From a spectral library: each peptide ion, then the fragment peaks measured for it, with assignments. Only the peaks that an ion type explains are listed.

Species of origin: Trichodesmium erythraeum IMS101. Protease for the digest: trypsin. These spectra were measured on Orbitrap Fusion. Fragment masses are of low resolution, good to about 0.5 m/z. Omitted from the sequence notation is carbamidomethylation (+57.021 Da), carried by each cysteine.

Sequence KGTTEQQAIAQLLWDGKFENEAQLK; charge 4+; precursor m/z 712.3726
129.1 18 y1-H2O
147.1 25 y1
159.0 21 immonium W
242.2 14 y2-H2O
260.2 18 y2
422.7 24 b8(2+)
479.2 21 b9(2+)
517.2 25 b5
582.2 31 y10(2+)
645.3 17 b6
702.4 20 y6
733.3 48 y12(2+)
773.4 41 b7
774.4 18 b7 13C
785.3 16 b14(2+)
789.4 18 y13(2+)
826.3 18 b8-H2O
831.3 22 y7
844.4 100 b8
845.3 35 b8 13C
845.9 17 y14(2+)
945.4 30 y16(2+)
957.4 30 b9
958.4 17 b9 13C
978.4 25 y8
979.5 15 y8 13C
1028.5 23 b10
1156.6 17 b11
1163.6 17 y10
1278.5 22 y11
1464.7 15 y12
Assignment confidence: 0.99

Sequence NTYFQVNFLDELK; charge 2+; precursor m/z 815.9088
136.2 100 immonium Y
147.3 13 y1
188.2 39 a2
198.2 34 b2-H2O
216.2 52 b2
260.3 21 y2
361.2 49 b3-H2O
371.3 18 y3-H2O
379.2 34 b3
389.3 17 y3
489.3 9 y8(2+)
504.3 44 y4
505.3 16 y4 13C
617.4 38 y5
618.3 14 y5 13C
636.3 11 b5-H2O
764.4 38 y6
765.4 14 y6 13C
861.4 12 y7-NH3
878.4 65 y7
879.5 29 y7 13C
977.5 62 y8
978.5 28 y8 13C
1105.5 32 y9
1106.6 19 y9 13C
1252.6 47 y10
1253.6 27 y10 13C
1415.6 11 y11
1416.7 8 y11 13C
Assignment confidence: 0.99

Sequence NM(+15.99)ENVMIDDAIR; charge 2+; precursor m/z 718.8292
158.1 17 y1-NH3
175.1 77 y1
262.1 16 b2
359.2 33 y3
374.1 17 b3-NH3
474.2 34 y4
587.2 15 b5-NH3
589.3 47 y5
702.3 43 y6
833.4 100 y7
834.3 33 y7 13C
932.5 30 y8
1046.5 48 y9
1047.4 19 y9 13C
1175.5 29 y10
Assignment confidence: 0.99